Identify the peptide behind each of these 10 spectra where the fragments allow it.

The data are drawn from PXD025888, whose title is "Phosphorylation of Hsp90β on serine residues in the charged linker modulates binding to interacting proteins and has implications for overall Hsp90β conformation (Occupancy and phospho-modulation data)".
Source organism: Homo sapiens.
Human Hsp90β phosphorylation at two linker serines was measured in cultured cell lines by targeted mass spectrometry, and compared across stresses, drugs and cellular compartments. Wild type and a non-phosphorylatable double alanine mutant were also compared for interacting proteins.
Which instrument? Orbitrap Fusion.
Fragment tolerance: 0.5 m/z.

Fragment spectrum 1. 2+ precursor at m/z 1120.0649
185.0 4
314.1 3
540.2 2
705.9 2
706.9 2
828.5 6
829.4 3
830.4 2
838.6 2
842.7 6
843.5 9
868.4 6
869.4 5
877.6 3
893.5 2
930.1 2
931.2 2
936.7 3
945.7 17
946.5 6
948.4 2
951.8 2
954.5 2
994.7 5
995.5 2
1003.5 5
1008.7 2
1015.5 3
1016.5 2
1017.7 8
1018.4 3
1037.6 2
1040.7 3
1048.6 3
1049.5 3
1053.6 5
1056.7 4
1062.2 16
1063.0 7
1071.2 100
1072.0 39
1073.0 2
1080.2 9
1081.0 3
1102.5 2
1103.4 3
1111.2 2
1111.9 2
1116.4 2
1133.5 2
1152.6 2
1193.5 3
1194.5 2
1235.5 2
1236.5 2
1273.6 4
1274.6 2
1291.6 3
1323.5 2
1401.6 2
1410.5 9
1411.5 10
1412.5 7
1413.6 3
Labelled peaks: y1 = 185.0, y2 = 314.1, y4 = 540.2, y7 = 868.4, y10 = 1193.5, y16^2 = 994.7, y15-H3PO4^2 = 877.6, y16-H3PO4^2 = 945.7, b8-H3PO4 = 948.4, b11-H3PO4 = 1273.6, parent-H3PO4^2 = 1071.2, parent-H2O^2 = 1111.2, y10 isotope = 1194.5, b11-H3PO4 isotope = 1274.6
Proposed sequence: K(+8)DK(+8)S(ph)PVR(+10)EPIDNLTPEER(+10)
Est. probability: 0.70
Competing matches: K(+8)DK(+8)SPVR(+10)EPIDNLT(ph)PEER(+10) (0.30)
Protein's organism: Homo sapiens

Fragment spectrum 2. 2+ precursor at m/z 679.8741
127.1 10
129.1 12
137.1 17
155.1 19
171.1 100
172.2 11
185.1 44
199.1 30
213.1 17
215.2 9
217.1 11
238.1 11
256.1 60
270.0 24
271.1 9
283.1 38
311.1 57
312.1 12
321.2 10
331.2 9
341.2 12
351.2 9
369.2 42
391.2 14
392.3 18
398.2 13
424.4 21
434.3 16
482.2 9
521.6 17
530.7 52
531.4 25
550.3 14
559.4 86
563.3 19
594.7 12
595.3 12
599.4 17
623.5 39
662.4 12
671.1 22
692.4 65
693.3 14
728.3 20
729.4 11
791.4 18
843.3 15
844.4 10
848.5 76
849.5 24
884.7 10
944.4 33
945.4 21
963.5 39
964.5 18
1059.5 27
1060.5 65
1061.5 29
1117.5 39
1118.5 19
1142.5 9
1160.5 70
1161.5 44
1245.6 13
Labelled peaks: y1 = 185.1, y2 = 321.2, y3 = 434.3, y4 = 563.3, y5 = 692.4, y6 = 791.4, y7 = 848.5, y8 = 963.5, y8^2 = 482.2, y9 = 1060.5, y9^2 = 530.7, y10 = 1117.5, y10^2 = 559.4, y12 = 1245.6, y12^2 = 623.5, b2 = 171.1, b7-H2O or y10-H2O^2 = 550.3, parent-H2O^2 = 671.1, y5 isotope = 693.3, y7 isotope = 849.5, y8 isotope = 964.5, y9 isotope = 1061.5, y10 isotope = 1118.5
Proposed sequence: LGAGPDGVEEIK(+8)R(+10)
Est. probability: 0.99
Protein's organism: Homo sapiens | Stretches of unproven order: none

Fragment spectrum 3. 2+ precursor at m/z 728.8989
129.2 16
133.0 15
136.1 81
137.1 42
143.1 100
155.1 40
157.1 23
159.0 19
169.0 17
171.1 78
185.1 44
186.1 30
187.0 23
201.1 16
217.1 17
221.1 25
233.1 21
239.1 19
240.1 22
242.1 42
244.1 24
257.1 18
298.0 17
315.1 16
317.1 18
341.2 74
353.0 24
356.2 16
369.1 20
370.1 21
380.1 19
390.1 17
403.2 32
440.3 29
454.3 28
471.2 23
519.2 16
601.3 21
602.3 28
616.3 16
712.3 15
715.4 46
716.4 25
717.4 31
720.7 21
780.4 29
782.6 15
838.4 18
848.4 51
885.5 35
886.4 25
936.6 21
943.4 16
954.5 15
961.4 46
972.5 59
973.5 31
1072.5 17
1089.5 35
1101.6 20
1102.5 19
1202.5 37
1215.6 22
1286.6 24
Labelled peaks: y1 = 155.1, y3 = 341.2, y4 = 454.3, y5 = 601.3, y6 = 715.4, y8 = 885.5, y9 = 972.5, y10 = 1101.6, y11 = 1215.6, y12 = 1286.6, b2 = 171.1, b3 = 242.1, b4 = 356.2, y9-H2O = 954.5, b9-H2O = 838.4, a2 = 143.1, y6 isotope = 716.4, y8 isotope = 886.4, y9 isotope = 973.5
Proposed sequence: AVANESGLNFISVK(+8)
Est. probability: 0.99
Protein's organism: Homo sapiens | Stretches of unproven order: A1-V2, G7-L8, S12-V13

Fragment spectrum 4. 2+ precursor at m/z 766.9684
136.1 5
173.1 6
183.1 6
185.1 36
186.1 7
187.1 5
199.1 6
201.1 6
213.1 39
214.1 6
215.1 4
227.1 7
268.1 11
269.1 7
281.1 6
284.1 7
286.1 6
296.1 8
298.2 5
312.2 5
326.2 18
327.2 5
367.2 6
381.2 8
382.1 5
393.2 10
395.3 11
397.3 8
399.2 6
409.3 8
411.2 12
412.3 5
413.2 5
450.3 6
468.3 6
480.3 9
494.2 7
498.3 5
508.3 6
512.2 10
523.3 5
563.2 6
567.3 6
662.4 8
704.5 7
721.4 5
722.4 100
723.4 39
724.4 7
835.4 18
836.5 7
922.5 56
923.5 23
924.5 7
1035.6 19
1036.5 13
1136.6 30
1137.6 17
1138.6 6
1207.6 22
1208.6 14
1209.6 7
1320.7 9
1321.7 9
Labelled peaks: y3 = 411.2, y4 = 512.2, y6 = 722.4, y7 = 835.4, y8 = 922.5, y9 = 1035.6, y10 = 1136.6, y11 = 1207.6, y12 = 1320.7, b2 = 213.1, b3 = 326.2, b4 = 397.3, b5 = 498.3, y2-H2O = 296.1, y3-H2O = 393.2, y4-H2O = 494.2, y7-H2O^2 = 409.3, b5-H2O = 480.3, a3 = 298.2, y1 or a2 = 185.1, y6 isotope = 723.4, y7 isotope = 836.5, y8 isotope = 923.5, y9 isotope = 1036.5, y10 isotope = 1137.6, y11 isotope = 1208.6, y12 isotope = 1321.7
Proposed sequence: VLLATLSIPITPER(+10)
Est. probability: 0.99
Protein's organism: Homo sapiens | Stretches of unproven order: V1-L2, P9-I10, P12-R14

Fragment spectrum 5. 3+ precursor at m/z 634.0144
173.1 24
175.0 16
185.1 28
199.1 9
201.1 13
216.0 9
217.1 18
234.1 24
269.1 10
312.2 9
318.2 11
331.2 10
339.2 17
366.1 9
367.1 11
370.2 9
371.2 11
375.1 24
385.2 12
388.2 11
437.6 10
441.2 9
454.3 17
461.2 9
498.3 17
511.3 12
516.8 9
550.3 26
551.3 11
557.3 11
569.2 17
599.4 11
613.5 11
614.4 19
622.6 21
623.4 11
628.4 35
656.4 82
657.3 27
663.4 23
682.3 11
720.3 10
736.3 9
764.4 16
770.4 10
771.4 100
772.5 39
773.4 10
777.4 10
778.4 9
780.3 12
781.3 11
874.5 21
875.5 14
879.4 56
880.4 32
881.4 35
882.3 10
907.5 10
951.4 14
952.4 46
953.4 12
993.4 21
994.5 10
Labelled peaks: y1 = 185.1, y3 = 385.2, y4 = 498.3, y5 = 599.4, y6 = 656.4, y7 = 771.4, y8 = 907.5, y8^2 = 454.3, y9^2 = 511.3, b2 = 173.1, b3 = 339.2, b5 = 550.3, b6 = 663.4, b7 = 764.4, b8 = 879.4, parent-H2O^3 = 628.4, b5 isotope = 551.3, y6 isotope = 657.3, y7 isotope = 772.5, b8 isotope = 880.4
Proposed sequence: TAR(+10)PNITDNK(+8)DGTITVR(+10)
Est. probability: 0.99
Protein's organism: Homo sapiens | Stretches of unproven order: T1-A2, P4-N5, T15-V16

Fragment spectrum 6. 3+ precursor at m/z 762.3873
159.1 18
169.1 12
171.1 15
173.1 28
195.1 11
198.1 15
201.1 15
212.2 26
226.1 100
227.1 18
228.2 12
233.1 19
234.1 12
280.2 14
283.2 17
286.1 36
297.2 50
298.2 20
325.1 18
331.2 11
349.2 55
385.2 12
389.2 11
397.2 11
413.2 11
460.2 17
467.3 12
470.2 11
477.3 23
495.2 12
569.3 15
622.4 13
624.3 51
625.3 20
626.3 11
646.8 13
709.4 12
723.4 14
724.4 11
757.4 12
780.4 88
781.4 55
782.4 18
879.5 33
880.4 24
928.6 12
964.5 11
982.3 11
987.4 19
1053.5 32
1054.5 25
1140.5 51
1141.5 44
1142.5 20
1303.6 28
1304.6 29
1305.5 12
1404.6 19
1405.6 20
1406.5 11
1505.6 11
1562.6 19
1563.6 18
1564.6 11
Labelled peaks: -
Proposed sequence: unidentified

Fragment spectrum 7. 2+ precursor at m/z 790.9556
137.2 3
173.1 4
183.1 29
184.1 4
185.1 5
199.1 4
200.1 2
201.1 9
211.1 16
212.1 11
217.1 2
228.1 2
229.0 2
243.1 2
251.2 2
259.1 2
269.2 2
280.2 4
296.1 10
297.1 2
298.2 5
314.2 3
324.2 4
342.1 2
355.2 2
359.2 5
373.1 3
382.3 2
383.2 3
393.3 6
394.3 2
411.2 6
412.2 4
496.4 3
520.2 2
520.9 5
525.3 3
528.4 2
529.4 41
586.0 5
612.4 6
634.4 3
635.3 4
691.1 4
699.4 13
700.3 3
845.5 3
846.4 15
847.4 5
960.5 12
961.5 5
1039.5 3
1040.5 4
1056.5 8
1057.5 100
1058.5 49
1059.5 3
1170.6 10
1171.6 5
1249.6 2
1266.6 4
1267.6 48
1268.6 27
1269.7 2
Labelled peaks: y1 = 185.1, y2 = 298.2, y3 = 412.2, y4 = 525.3, y5 = 612.4, y6 = 699.4, y7 = 846.4, y8 = 960.5, y9 = 1057.5, y9^2 = 529.4, y10 = 1170.6, y10^2 = 586.0, y11 = 1267.6, y11^2 = 634.4, b2 = 201.1, b3 = 314.2, b4 = 411.2, b10 = 1056.5, y2-H2O = 280.2, y9-NH3 = 1040.5, y11-H2O = 1249.6, b2-H2O = 183.1, b3-H2O = 296.1, b4-H2O = 393.3, b12-NH3 = 1266.6, a2 = 173.1, a4 = 383.2, a5 = 496.4, y6 isotope = 700.3, y7 isotope = 847.4, y8 isotope = 961.5, y9 isotope = 1058.5, y10 isotope = 1171.6, y11 isotope = 1268.6
Proposed sequence: ISLPLPNFSSLNLR(+10)
Est. probability: 0.99
Protein's organism: Homo sapiens | Stretches of unproven order: I1-S2

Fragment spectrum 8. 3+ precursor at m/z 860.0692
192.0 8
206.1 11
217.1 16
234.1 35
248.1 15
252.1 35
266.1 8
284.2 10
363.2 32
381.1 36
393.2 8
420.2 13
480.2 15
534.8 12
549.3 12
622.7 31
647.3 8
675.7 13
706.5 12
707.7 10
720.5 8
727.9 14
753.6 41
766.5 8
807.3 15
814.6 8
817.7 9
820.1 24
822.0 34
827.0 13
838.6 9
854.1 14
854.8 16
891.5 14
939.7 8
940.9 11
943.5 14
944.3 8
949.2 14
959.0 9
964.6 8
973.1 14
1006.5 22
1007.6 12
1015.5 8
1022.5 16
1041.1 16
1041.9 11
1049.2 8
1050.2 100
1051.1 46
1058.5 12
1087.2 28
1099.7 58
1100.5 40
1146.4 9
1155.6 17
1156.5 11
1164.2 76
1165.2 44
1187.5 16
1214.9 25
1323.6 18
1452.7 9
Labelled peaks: y3 = 420.2, y4 = 549.3, y6 = 807.3, y7 = 943.5, y8 = 1058.5, y9 = 1187.5, y10 = 1323.6, y11 = 1452.7, y13^2 = 827.0, y14^2 = 891.5, y15^2 = 949.2, y17^2 = 1050.2, y18^2 = 1099.7, y19^2 = 1164.2, y20^3 = 822.0, b2 = 252.1, b3 = 381.1, b4 = 480.2, b17^2 = 1015.5, b18^3 = 720.5, y2-H2O = 266.1, y17-H2O^2 = 1041.1, b2-H2O = 234.1, b3-H2O = 363.2, b5^2 or y2 = 284.2, y16^2 or b17-H2O^2 = 1006.5, parent-H2O^3 = 854.1, y7 isotope = 944.3
Proposed sequence: DK(+8)EVSDDEAEEK(+8)EDK(+8)EEEK(+8)EK(+8)
Est. probability: 0.99
Protein's organism: Homo sapiens | Stretches of unproven order: S5-D6, A9-E10, K19-K21

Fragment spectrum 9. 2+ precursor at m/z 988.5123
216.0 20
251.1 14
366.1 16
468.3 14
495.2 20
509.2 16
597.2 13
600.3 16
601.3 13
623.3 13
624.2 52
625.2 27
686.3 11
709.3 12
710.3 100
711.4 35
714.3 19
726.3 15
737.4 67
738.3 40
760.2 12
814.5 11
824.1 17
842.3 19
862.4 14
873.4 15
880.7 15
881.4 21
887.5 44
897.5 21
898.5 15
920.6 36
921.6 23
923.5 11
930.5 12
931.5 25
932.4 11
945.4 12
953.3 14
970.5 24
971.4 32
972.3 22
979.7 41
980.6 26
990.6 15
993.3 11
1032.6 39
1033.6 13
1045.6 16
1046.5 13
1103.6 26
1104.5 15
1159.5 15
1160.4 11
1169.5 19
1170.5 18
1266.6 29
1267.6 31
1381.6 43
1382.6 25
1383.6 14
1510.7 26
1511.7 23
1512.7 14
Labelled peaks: y3 = 468.3, y4 = 597.2, y5 = 726.3, y6 = 862.4, y8 = 1032.6, y9 = 1103.6, y10 = 1266.6, y11 = 1381.6, y12 = 1510.7, y13^2 = 824.1, b2 = 216.0, b6 = 710.3, b7 = 873.4, y5-NH3 = 709.3, parent-H2O^2 = 979.7, b6 isotope = 711.4, y8 isotope = 1033.6, y9 isotope = 1104.5, y11 isotope = 1382.6, y12 isotope = 1511.7
Proposed sequence: SQNK(+8)EDYAGLK(+8)EEFR(+10)K(+8)
Est. probability: 0.99
Protein's organism: Homo sapiens | Stretches of unproven order: S1-Q2, G9-L10, F14-K16

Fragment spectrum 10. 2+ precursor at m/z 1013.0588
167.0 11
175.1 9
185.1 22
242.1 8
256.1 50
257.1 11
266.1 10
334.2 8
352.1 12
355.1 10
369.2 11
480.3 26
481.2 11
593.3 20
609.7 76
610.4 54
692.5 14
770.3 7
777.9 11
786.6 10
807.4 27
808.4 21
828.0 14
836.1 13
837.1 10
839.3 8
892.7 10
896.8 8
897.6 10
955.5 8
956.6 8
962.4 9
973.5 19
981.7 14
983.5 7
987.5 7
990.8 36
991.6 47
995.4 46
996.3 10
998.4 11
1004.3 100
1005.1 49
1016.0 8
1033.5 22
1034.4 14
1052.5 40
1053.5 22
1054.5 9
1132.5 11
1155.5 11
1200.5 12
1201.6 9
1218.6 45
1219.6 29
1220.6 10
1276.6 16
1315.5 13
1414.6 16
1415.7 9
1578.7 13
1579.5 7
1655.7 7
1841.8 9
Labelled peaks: y1 = 185.1, y2 = 242.1, y3 = 355.1, y7 = 770.3, y10 = 1052.5, y11 = 1218.6, y11^2 = 609.7, b3 = 352.1, b4 = 480.3, b5 = 593.3, b6 = 692.5, b7 = 807.4, b8 = 973.5, b14^2 = 786.6, b15^2 = 836.1, b16^2 = 892.7, y1-H2O = 167.0, y11-H2O = 1200.5, y15-H2O = 1655.7, y16-H2O^2 = 896.8, b3-H2O = 334.2, b8-NH3 or y17^2 = 956.6, parent-H2O^2 = 1004.3, b4 isotope = 481.2, y11 isotope = 1219.6
Proposed sequence: ITHQIVDR(+10)PGQQTSVIGR(+10)
Est. probability: 0.99
Protein's organism: Homo sapiens | Stretches of unproven order: I1-H3, P9-Q11, Q12-S14